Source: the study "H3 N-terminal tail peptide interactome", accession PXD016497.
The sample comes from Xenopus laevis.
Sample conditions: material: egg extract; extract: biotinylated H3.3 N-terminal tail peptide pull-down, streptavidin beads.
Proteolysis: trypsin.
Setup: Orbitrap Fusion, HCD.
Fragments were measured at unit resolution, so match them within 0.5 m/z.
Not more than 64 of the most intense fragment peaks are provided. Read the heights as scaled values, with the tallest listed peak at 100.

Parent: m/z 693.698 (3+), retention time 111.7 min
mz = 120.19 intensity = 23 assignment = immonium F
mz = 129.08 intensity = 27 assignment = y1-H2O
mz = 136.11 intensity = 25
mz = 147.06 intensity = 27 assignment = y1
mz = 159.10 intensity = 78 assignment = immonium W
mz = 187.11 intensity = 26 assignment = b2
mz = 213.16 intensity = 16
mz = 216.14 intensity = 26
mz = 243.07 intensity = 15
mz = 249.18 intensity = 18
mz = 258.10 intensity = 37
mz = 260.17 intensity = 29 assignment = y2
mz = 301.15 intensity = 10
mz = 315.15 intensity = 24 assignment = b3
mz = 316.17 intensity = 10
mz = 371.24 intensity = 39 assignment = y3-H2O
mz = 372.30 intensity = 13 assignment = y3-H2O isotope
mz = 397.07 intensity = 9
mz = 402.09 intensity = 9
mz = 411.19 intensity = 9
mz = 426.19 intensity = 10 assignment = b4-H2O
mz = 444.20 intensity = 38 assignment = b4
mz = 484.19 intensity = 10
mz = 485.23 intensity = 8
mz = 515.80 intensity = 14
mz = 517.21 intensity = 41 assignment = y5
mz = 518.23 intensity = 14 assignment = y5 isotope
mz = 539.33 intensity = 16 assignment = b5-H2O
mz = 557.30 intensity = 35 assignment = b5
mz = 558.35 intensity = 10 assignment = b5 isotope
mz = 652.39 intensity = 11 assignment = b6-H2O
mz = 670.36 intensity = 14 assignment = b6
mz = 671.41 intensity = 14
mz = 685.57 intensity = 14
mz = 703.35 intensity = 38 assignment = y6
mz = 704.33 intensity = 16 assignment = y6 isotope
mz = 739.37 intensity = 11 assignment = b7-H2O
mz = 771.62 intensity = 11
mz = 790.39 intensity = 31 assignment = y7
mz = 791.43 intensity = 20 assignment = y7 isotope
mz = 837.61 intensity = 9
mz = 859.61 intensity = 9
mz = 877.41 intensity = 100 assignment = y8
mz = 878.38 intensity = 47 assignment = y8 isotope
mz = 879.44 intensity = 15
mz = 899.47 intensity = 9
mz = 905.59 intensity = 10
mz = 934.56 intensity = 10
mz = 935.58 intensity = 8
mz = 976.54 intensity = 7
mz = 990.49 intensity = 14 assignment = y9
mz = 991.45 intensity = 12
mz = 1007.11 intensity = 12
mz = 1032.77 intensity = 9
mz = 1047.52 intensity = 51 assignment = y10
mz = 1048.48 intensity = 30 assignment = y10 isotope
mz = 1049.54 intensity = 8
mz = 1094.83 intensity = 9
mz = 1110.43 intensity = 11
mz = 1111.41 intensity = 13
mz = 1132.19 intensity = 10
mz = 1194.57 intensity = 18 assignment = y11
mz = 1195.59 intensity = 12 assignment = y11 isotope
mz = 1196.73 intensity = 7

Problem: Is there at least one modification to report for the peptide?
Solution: No, none to report.

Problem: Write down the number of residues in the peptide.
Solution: The peptide is 19 residues long.

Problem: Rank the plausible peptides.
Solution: SVQELLSQFGISSWGAEIK
Match probability: 0.99